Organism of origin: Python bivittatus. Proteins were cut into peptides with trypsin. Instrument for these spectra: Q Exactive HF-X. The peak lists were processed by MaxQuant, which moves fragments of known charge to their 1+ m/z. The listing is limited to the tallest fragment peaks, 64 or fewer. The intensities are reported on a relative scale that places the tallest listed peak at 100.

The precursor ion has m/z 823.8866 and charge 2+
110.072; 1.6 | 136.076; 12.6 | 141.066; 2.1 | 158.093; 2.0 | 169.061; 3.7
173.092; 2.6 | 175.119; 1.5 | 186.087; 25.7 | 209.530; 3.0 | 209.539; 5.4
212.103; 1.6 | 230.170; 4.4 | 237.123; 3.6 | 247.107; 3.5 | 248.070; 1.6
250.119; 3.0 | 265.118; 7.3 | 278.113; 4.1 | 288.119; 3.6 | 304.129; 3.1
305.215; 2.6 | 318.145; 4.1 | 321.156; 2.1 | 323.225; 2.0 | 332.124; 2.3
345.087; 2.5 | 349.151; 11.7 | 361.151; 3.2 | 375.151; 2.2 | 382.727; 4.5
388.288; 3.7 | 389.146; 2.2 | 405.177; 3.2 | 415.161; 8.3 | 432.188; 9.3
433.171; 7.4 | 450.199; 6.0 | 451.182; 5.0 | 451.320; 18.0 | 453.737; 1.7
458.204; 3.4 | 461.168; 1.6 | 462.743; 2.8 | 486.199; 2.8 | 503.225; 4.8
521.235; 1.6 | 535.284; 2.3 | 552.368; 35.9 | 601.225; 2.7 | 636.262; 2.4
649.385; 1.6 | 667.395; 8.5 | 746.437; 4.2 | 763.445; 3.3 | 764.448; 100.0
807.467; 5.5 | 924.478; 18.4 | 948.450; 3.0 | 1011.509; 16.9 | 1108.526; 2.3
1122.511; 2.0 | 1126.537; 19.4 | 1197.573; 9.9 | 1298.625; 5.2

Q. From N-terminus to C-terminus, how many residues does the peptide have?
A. 12 residues in total.

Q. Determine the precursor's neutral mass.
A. First m/z − 1.00728, then × 2: 1645.759 Da.

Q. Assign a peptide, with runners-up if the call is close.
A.
1) ANYTADSC(cam)PDTK(tmtpro): 0.99

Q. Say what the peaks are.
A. Y immonium at 136.076; a2+ at 158.093; b2-NH3+ at 169.061; internal-TA at 173.092; b2+ at 186.087; internal-YT-CO at 237.123; internal-YT-H2O at 247.107; internal-SC(cam) at 248.070; internal-NY-CO at 250.119; internal-YT at 265.118; internal-NY at 278.113; internal-TAD at 288.119; whole tag at 305.215; a3+ at 321.156; b3-NH3+ at 332.124; b3+ at 349.151; internal-TADS at 375.151; b4-H2O+ at 432.188; b4-NH3+ at 433.171; b4+ at 450.199; internal-YTAD at 451.182; y1+ at 451.320; b5-H2O+ at 503.225; b5+ at 521.235; y2+ at 552.368; b6+ at 636.262; y3-H2O+ at 649.385; y3+ at 667.395; y4-H2O+ at 746.437; y4+ at 764.448; y5+ at 924.478; y6+ at 1011.509; y7-H2O+ at 1108.526; y7+ at 1126.537; y8+ at 1197.573; y9+ at 1298.625

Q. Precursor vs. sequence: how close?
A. The calculated value is m/z 823.8862, and the resulting error is +0.5 ppm.

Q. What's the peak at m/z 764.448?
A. Ion: y4+. m/z: 764.448. Corresponds to the last 4 residues (PDTK), charge 1+.

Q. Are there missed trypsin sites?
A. Missed sites: 0.